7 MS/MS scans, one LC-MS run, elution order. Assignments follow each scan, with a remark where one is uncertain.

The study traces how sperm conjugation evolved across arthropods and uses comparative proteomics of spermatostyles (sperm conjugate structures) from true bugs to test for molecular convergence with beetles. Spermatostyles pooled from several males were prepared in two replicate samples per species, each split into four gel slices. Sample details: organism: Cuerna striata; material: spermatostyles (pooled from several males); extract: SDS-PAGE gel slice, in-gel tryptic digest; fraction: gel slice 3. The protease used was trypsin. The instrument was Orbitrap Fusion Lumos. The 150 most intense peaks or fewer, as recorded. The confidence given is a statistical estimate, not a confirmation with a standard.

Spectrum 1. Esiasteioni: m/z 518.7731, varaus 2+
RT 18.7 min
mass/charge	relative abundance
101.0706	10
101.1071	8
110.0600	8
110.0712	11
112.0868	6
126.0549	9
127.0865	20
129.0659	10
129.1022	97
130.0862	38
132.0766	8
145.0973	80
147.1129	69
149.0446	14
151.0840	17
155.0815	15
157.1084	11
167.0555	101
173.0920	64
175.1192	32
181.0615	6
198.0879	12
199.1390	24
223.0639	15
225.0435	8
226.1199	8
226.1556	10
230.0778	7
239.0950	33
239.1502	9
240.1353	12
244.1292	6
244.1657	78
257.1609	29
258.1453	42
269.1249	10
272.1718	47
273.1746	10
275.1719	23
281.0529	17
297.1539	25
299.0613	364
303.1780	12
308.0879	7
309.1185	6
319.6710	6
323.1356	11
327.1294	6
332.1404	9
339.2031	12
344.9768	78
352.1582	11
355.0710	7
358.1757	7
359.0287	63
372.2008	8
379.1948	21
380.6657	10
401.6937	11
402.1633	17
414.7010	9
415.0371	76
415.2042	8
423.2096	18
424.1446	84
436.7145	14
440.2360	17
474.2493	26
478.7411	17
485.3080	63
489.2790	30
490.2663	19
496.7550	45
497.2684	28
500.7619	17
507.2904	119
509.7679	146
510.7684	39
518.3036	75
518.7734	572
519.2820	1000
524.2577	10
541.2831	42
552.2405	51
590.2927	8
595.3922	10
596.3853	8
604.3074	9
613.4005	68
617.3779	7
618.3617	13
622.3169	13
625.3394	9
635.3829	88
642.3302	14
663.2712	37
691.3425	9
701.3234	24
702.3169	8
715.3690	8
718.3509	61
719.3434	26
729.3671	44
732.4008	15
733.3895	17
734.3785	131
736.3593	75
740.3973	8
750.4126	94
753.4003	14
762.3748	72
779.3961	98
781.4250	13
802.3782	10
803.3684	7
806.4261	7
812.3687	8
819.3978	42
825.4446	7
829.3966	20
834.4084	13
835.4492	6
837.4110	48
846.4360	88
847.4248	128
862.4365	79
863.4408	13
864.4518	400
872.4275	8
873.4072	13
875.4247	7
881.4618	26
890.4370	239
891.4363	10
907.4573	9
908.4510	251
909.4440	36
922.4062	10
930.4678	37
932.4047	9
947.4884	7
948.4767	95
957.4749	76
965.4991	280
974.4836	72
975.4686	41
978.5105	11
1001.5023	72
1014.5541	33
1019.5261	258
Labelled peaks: 147.1129 -> y1+, 275.1719 -> y2+, 485.3080 -> y4+, 613.4005 -> y5+, 750.4126 -> y6+, 864.4518 -> y7+, 965.4991 -> y8+, 173.0920 -> b2+, 424.1446 -> b4+, 552.2405 -> b5+, 762.3748 -> b7+, 890.4370 -> b8+, 129.1022 -> y1-H2O+, 130.0862 -> y1-NH3+, 257.1609 -> y2-H2O+, 258.1453 -> y2-NH3+, 732.4008 -> y6-H2O+, 733.3895 -> y6-NH3+, 846.4360 -> y7-H2O+, 847.4248 -> y7-NH3+, 947.4884 -> y8-H2O+, 948.4767 -> y8-NH3+, 474.2493 -> y8-H2O++, 155.0815 -> b2-H2O+, 269.1249 -> b3-H2O+, 872.4275 -> b8-H2O+, 873.4072 -> b8-NH3+, 436.7145 -> b8-H2O++, 145.0973 -> a2+, 734.3785 -> a7+, 862.4365 -> a8+, 509.7679 -> p-H2O++, 518.7734 -> p++, 339.2031 -> int(PLQ), 101.0706 -> immonium Q, 101.1071 -> immonium K, 863.4408 -> a8+ isotope, 891.4363 -> b8+ isotope
Peptide matches:
* ATNDKPLQK with a sodium ion in place of a proton (+21.982 Da) (unlocalised) (0.90)
Measured neutral mass: 1035.532 Da

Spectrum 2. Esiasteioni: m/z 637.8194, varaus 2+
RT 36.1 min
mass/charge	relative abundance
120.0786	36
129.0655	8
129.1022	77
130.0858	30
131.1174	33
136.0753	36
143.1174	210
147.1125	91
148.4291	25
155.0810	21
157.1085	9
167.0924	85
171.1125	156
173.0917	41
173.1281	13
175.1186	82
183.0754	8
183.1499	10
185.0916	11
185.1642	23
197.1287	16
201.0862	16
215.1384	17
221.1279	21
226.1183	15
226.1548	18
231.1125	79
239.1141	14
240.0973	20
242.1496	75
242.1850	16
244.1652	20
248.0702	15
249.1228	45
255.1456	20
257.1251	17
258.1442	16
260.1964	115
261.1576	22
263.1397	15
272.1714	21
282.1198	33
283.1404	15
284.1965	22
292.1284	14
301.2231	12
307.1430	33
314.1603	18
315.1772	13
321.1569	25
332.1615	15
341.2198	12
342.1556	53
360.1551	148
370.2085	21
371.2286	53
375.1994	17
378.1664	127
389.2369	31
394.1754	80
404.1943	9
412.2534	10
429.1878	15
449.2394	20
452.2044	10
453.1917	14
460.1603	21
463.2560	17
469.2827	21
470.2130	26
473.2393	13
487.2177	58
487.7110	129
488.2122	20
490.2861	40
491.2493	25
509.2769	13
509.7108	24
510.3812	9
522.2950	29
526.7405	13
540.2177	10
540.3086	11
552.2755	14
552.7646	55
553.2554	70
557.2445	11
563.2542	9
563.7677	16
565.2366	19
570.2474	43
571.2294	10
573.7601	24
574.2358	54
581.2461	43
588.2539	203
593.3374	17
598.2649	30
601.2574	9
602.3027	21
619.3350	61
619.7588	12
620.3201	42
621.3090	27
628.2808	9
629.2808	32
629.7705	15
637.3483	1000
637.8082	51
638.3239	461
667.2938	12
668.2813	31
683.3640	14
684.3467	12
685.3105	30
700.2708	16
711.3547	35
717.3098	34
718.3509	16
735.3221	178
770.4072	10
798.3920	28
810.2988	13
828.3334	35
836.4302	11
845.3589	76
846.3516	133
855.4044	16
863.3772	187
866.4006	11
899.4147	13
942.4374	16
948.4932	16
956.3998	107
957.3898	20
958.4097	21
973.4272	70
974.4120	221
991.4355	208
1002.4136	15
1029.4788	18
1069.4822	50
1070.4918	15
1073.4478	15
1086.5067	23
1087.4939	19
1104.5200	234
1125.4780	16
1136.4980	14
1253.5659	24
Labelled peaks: 147.1125 -> y1+, 307.1430 -> y2+, 394.1754 -> y3+, 588.2539 -> y4+, 735.3221 -> y5+, 863.3772 -> y6+, 991.4355 -> y7+, 1104.5200 -> y8+, 552.7646 -> y8++, 602.3027 -> y9++, 171.1125 -> b2+, 284.1965 -> b3+, 412.2534 -> b4+, 540.3086 -> b5+, 129.1022 -> y1-H2O+, 130.0858 -> y1-NH3+, 570.2474 -> y4-H2O+, 571.2294 -> y4-NH3+, 717.3098 -> y5-H2O+, 846.3516 -> y6-NH3+, 973.4272 -> y7-H2O+, 974.4120 -> y7-NH3+, 487.2177 -> y7-H2O++, 487.7110 -> y7-NH3++, 1086.5067 -> y8-H2O+, 1087.4939 -> y8-NH3+, 143.1174 -> a2+, 242.1496 -> int(IQ), 248.0702 -> int(SC(+57.02)), 257.1251 -> int(QQ), 282.1198 -> int(H(+57.02)S), 314.1603 -> int(FH(+57.02)-CO), 341.2198 -> int(VIQ), 342.1556 -> int(FH(+57.02)), 370.2085 -> int(IQQ), 404.1943 -> int(QQF), 429.1878 -> int(FH(+57.02)S), 470.2130 -> int(QFH(+57.02)), 557.2445 -> int(QFH(+57.02)S), 120.0786 -> immonium F, 488.2122 -> y7-NH3++ isotope
Peptide matches:
* AVIQQFH(+57.02)SC(+57.02)K (0.90)
Chemical formula: C55H87N17O16S
Theoretical neutral mass: 1273.6237 Da
Precursor mass error: +0.4 ppm
Measured neutral mass: 1273.624 Da

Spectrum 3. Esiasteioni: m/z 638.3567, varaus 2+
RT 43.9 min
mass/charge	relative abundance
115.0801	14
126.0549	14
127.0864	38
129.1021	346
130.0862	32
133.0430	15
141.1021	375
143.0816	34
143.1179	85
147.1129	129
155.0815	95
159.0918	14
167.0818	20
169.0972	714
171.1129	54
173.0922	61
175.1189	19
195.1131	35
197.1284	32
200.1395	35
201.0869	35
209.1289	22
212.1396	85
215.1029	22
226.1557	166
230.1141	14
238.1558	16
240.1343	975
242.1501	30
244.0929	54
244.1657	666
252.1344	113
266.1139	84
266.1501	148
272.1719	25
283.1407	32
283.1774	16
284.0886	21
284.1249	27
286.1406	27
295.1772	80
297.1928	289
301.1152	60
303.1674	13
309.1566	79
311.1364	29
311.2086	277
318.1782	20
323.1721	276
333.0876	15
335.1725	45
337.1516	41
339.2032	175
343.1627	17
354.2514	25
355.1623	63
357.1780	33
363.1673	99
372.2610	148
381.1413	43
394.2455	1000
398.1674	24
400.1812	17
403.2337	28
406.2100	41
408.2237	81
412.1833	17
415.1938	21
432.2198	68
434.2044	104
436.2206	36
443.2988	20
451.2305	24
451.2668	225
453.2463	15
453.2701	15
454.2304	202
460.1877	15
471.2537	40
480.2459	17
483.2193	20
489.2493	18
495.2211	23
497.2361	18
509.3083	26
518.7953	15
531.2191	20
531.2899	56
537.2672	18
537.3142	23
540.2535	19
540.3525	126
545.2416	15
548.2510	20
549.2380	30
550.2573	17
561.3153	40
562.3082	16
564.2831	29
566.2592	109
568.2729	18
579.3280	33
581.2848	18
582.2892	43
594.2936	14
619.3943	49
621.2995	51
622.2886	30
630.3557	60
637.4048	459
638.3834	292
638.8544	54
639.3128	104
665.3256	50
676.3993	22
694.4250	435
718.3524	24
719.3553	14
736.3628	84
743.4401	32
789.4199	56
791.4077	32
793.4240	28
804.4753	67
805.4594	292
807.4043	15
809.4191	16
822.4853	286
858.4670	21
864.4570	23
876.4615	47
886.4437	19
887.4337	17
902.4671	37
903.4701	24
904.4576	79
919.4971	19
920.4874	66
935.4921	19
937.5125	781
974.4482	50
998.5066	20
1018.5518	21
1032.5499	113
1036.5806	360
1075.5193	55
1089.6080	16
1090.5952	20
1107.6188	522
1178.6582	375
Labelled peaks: 147.1129 -> y1+, 244.1657 -> y2+, 372.2610 -> y3+, 443.2988 -> y4+, 540.3525 -> y5+, 694.4250 -> y7+, 822.4853 -> y8+, 937.5125 -> y9+, 1036.5806 -> y10+, 518.7953 -> y10++, 1107.6188 -> y11+, 1178.6582 -> y12+, 169.0972 -> b2+, 240.1343 -> b3+, 339.2032 -> b4+, 454.2304 -> b5+, 582.2892 -> b6+, 736.3628 -> b8+, 904.4576 -> b10+, 1032.5499 -> b11+, 129.1021 -> y1-H2O+, 130.0862 -> y1-NH3+, 226.1557 -> y2-H2O+, 354.2514 -> y3-H2O+, 805.4594 -> y8-NH3+, 403.2337 -> y8-NH3++, 919.4971 -> y9-H2O+, 920.4874 -> y9-NH3+, 1089.6080 -> y11-H2O+, 1090.5952 -> y11-NH3+, 436.2206 -> b5-H2O+, 564.2831 -> b6-H2O+, 621.2995 -> b7-H2O+, 622.2886 -> b7-NH3+, 718.3524 -> b8-H2O+, 886.4437 -> b10-H2O+, 887.4337 -> b10-NH3+, 141.1021 -> a2+, 212.1396 -> a3+, 311.2086 -> a4+, 876.4615 -> a10+, 127.0864 -> int(GP-CO), 143.0816 -> int(AA), 143.1179 -> int(AV-CO), 155.0815 -> int(GP), 171.1129 -> int(AV), 195.1131 -> int(PP), 200.1395 -> int(AK), 215.1029 -> int(VD), 242.1501 -> int(AAV), 244.0929 -> int(DQ), 252.1344 -> int(GPP), 266.1501 -> int(PPA), 283.1407 -> int(QGP), 286.1406 -> int(AVD), 297.1928 -> int(PAK), 301.1152 -> int(DQG), 323.1721 -> int(GPPA), 343.1627 -> int(VDQ), 357.1780 -> int(AAVD), 394.2455 -> int(PPAK), 398.1674 -> int(DQGP), 400.1812 -> int(VDQG), 719.3553 -> b8-H2O+ isotope
Peptide matches:
* PAAVDQGPPAKPK (0.99)
Chemical formula: C57H94N16O17
Theoretical neutral mass: 1274.6983 Da
Precursor mass error: +0.4 ppm
Measured neutral mass: 1274.699 Da
Peptide ends: one end was not made by the enzyme

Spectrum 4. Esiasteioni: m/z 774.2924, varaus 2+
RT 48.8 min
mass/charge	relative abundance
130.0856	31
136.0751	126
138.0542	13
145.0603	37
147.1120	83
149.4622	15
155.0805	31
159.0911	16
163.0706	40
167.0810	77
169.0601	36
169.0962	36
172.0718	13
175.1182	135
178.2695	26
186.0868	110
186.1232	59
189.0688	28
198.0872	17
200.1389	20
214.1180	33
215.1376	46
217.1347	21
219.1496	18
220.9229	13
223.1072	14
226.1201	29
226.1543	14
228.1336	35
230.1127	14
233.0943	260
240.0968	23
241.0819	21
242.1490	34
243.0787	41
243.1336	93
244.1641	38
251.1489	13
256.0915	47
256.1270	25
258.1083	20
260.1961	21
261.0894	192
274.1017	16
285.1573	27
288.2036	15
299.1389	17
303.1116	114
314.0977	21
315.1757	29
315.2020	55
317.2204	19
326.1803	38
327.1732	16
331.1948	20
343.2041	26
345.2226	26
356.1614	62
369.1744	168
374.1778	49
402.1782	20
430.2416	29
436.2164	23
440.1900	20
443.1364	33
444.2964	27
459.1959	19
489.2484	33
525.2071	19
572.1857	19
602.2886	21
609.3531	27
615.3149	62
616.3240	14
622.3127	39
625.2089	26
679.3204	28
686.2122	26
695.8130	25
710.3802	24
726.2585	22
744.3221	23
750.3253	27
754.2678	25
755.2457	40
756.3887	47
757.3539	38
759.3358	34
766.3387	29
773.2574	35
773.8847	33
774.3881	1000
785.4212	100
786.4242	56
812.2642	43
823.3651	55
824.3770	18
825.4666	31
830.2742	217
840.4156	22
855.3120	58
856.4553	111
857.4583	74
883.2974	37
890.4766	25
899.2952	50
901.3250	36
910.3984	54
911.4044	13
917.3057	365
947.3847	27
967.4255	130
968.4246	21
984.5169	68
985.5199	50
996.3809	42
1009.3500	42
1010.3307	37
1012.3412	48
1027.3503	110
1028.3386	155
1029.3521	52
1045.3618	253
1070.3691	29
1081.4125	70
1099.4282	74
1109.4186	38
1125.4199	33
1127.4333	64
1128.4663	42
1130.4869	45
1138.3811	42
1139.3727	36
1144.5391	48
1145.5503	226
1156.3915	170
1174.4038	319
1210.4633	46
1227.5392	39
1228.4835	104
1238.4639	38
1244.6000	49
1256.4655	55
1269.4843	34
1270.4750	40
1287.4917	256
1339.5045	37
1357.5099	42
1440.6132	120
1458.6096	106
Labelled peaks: 163.0706 -> y2+, 314.0977 -> y3+, 443.1364 -> y4+, 830.2742 -> y8+, 917.3057 -> y9+, 1045.3618 -> y10+, 1174.4038 -> y11+, 1287.4917 -> y12+, 261.0894 -> b2+, 145.0603 -> y2-H2O+, 755.2457 -> y7-H2O+, 812.2642 -> y8-H2O+, 899.2952 -> y9-H2O+, 1027.3503 -> y10-H2O+, 1028.3386 -> y10-NH3+, 1156.3915 -> y11-H2O+, 1269.4843 -> y12-H2O+, 243.0787 -> b2-H2O+, 356.1614 -> b3-H2O+, 233.0943 -> a2+
Peptide matches:
* EMLEQSGSNEEEGS plus a sodium ion in place of a proton (+21.982 Da), site not determined (0.90)
Measured neutral mass: 1546.570 Da

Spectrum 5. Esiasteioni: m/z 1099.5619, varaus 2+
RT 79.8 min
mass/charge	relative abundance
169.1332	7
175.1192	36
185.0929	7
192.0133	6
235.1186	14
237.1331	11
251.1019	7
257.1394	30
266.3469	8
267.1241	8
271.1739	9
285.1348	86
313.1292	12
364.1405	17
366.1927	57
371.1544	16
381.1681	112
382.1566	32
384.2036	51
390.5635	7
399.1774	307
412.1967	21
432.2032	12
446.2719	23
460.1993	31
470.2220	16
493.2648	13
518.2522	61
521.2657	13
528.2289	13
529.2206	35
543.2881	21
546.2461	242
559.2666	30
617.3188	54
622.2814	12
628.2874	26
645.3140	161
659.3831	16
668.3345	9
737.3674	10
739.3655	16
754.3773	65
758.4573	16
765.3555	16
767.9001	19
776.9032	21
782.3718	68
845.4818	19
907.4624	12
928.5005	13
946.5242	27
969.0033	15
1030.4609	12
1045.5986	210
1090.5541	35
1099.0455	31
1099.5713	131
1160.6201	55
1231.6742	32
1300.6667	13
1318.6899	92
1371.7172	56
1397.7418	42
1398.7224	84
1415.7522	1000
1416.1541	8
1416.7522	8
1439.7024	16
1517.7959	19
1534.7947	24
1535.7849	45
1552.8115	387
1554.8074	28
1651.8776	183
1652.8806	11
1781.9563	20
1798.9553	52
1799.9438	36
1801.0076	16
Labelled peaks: 175.1192 -> y1+, 446.2719 -> y4+, 659.3831 -> y6+, 758.4573 -> y7+, 845.4818 -> y8+, 946.5242 -> y9+, 1045.5986 -> y10+, 1160.6201 -> y11+, 1231.6742 -> y12+, 1318.6899 -> y13+, 1415.7522 -> y14+, 1552.8115 -> y15+, 776.9032 -> y15++, 1651.8776 -> y16+, 1798.9553 -> y17+, 399.1774 -> b3+, 546.2461 -> b4+, 645.3140 -> b5+, 782.3718 -> b6+, 271.1739 -> y2-NH3+, 543.2881 -> y5-NH3+, 1300.6667 -> y13-H2O+, 1397.7418 -> y14-H2O+, 1398.7224 -> y14-NH3+, 1534.7947 -> y15-H2O+, 1535.7849 -> y15-NH3+, 767.9001 -> y15-H2O++, 381.1681 -> b3-H2O+, 382.1566 -> b3-NH3+, 528.2289 -> b4-H2O+, 529.2206 -> b4-NH3+, 628.2874 -> b5-NH3+, 765.3555 -> b6-NH3+, 518.2522 -> a4+, 617.3188 -> a5+, 754.3773 -> a6+, 1090.5541 -> p-NH3++, 185.0929 -> int(PS), 235.1186 -> int(HP), 237.1331 -> int(VH), 257.1394 -> int(FH-CO), 285.1348 -> int(FH), 371.1544 -> int(PSAD), 384.2036 -> int(HFV), 432.2032 -> int(FHF), 470.2220 -> int(PSADV), 1416.7522 -> y14+ isotope, 1652.8806 -> y16+ isotope, 1799.9438 -> y17+ isotope
Peptide matches:
* NFHFVHPSADVTSVVNGTIR picked at isotope +1 (0.99)
Chemical formula: C98H149N29O29
Theoretical neutral mass: 2196.1076 Da
Measured neutral mass: 2197.109 Da (M+1 peak)

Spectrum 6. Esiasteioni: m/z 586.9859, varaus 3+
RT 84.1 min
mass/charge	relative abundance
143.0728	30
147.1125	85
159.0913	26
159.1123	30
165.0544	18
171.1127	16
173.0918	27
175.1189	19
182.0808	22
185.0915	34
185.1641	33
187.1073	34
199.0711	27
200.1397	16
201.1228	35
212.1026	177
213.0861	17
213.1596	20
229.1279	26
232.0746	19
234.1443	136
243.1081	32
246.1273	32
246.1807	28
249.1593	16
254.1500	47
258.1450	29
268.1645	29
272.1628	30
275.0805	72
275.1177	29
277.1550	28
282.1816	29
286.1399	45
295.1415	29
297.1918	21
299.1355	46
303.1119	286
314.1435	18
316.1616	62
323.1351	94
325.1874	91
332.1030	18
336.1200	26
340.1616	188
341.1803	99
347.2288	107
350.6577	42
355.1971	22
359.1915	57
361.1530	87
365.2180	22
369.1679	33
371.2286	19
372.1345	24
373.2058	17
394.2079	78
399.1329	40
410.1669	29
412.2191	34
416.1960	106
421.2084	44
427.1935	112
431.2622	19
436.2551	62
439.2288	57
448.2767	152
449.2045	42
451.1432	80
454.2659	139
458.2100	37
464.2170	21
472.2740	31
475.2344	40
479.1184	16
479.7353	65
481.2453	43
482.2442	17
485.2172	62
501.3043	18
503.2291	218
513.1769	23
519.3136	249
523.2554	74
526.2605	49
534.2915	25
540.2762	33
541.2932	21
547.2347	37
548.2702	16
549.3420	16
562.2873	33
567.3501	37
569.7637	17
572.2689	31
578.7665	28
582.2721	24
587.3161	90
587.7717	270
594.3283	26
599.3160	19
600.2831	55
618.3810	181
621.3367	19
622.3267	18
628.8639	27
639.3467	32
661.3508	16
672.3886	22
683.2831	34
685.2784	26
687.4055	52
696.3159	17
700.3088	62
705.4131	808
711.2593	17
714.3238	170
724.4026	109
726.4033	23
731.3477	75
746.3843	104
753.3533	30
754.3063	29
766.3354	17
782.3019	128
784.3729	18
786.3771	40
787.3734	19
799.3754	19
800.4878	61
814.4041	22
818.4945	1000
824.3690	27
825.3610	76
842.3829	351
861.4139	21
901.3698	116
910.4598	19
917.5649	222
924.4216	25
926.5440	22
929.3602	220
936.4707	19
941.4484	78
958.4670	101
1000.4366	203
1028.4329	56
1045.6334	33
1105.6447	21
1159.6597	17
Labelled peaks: 147.1125 -> y1+, 234.1443 -> y2+, 347.2288 -> y3+, 448.2767 -> y4+, 519.3136 -> y5+, 618.3810 -> y6+, 705.4131 -> y7+, 818.4945 -> y8+, 917.5649 -> y9+, 1045.6334 -> y10+, 1159.6597 -> y11+, 628.8639 -> y12++, 303.1119 -> b3+, 416.1960 -> b4+, 503.2291 -> b5+, 600.2831 -> b6+, 714.3238 -> b7+, 842.3829 -> b8+, 941.4484 -> b9+, 501.3043 -> y5-H2O+, 687.4055 -> y7-H2O+, 800.4878 -> y8-H2O+, 485.2172 -> b5-H2O+, 582.2721 -> b6-H2O+, 696.3159 -> b7-H2O+, 824.3690 -> b8-H2O+, 825.3610 -> b8-NH3+, 924.4216 -> b9-NH3+, 275.1177 -> a3+, 475.2344 -> a5+, 159.1123 -> int(SV-CO), 171.1127 -> int(VA), 173.0918 -> int(AT), 185.0915 -> int(SP), 185.1641 -> int(VI-CO), 187.1073 -> int(SV), 201.1228 -> int(LS), 212.1026 -> int(PN), 213.1596 -> int(VI), 232.0746 -> int(AC(+57.02)), 243.1081 -> int(NQ), 254.1500 -> int(VAT-H2O), 258.1450 -> int(SVA), 272.1628 -> int(VAT), 299.1355 -> int(SPN), 340.1616 -> int(PNQ), 359.1915 -> int(SVAT), 361.1530 -> int(C(+57.02)LS), 371.2286 -> int(ISVA), 373.2058 -> int(ATLS), 412.2191 -> int(LSPN), 427.1935 -> int(SPNQ), 439.2288 -> int(PNQV), 458.2100 -> int(C(+57.02)LSP), 639.3467 -> int(PNQVIS)
Peptide matches:
* AAC(+57.02)LSPNQVISVATLSK (0.99)
Chemical formula: C75H131N21O25S
Theoretical neutral mass: 1757.9346 Da
Precursor mass error: +0.7 ppm
Measured neutral mass: 1757.936 Da
Peptide ends: one end was not made by the enzyme

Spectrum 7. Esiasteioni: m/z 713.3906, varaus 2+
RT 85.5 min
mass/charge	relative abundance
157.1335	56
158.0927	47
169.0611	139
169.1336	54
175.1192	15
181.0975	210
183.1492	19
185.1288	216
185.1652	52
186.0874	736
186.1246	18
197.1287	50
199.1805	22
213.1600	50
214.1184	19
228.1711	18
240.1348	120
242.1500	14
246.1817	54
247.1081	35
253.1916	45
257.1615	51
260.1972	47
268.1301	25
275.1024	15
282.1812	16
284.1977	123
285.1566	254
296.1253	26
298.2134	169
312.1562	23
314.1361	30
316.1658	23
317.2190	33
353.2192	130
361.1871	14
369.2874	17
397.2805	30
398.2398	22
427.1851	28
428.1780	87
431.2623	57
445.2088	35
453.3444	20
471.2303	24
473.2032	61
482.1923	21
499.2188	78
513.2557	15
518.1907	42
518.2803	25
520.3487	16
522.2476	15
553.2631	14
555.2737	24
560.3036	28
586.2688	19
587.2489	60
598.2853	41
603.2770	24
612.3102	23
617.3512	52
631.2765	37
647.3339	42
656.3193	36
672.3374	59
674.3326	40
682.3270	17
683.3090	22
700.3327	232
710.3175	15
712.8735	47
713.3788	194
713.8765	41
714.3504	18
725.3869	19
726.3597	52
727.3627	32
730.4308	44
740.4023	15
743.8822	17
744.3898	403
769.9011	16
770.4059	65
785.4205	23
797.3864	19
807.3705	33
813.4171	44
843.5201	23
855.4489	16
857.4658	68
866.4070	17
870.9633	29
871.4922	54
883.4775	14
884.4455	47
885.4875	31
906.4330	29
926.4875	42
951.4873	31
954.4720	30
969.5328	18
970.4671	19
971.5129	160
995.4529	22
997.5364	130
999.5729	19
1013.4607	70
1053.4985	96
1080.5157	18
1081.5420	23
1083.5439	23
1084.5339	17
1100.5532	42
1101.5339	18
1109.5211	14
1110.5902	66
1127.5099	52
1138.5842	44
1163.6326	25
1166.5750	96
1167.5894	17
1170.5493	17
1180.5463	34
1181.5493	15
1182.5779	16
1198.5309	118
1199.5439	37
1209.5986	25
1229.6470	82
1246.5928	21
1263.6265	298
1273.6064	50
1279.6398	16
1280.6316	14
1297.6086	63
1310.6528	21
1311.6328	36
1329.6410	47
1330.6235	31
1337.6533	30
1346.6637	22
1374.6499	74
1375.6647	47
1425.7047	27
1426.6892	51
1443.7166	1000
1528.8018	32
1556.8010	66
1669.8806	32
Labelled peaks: 260.1972 -> y2+, 520.3487 -> y4+, 871.4922 -> y7+, 1229.6470 -> y10+, 197.1287 -> b2+, 312.1562 -> b3+, 427.1851 -> b4+, 555.2737 -> b5+, 807.3705 -> b7+, 906.4330 -> b8+, 1053.4985 -> b9+, 1166.5750 -> b10+, 674.3326 -> b6-H2O+, 445.2088 -> b8-NH3++, 169.1336 -> a2+, 1138.5842 -> a10+
Peptide matches:
* PVDDKHDVFLLK (0.70)
Measured neutral mass: 1424.767 Da